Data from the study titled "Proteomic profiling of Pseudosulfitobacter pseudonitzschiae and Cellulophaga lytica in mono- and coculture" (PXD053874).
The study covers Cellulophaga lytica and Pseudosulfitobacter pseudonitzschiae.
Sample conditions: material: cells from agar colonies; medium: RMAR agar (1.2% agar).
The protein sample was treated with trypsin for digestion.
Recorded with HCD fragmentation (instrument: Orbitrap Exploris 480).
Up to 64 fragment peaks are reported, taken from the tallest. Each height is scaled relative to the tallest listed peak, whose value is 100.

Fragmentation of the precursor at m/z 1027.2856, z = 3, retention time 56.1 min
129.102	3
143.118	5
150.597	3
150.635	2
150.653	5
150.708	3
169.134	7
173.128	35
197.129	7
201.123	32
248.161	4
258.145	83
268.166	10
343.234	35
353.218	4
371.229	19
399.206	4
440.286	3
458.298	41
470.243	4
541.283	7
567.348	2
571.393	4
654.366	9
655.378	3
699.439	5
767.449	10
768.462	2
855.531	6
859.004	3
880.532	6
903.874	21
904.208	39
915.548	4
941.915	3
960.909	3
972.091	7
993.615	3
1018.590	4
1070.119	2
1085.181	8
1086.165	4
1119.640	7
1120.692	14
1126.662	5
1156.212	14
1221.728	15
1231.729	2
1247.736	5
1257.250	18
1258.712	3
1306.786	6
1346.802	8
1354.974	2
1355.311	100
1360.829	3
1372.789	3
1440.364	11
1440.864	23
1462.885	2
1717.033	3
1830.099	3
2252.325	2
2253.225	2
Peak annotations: y2 248.161; y4 458.298; y6 699.439; y8 855.531; y9 1018.590; y10 1119.640; y11 1247.736; y12 1360.829; y15²⁺ 859.004; y16 1830.099; y16²⁺ 915.548; y17²⁺ 972.091; y19²⁺ 1085.181; y20²⁺ 1120.692; y21²⁺ 1156.212; y22²⁺ 1221.728; y23²⁺ 1257.250; y24²⁺ 1306.786; y25²⁺ 1355.311; y27²⁺ 1440.364; b2 201.123; b3 258.145; b4 371.229; b6 567.348; y1-H2O 129.102; y3-H2O 343.234; y4-H2O 440.286; y25-NH3²⁺ 1346.802; b4-H2O 353.218; a2 173.128; int PV-CO 169.134; int PV 197.129; int GLP 268.166; int PVAM 399.206; int PVAMA 470.243; int PVAMAA 541.283; y27²⁺ iso1 1440.864
Suggested sequence: TVGLPVAMAALLILNNKIKTYGVQIPITK
Reliability: 99%
Modified residues: none; Formula: C143H247N35O37S; Error: +3.5 ppm; Bond coverage: 20 of 28; Observed mass: 3078.835 Da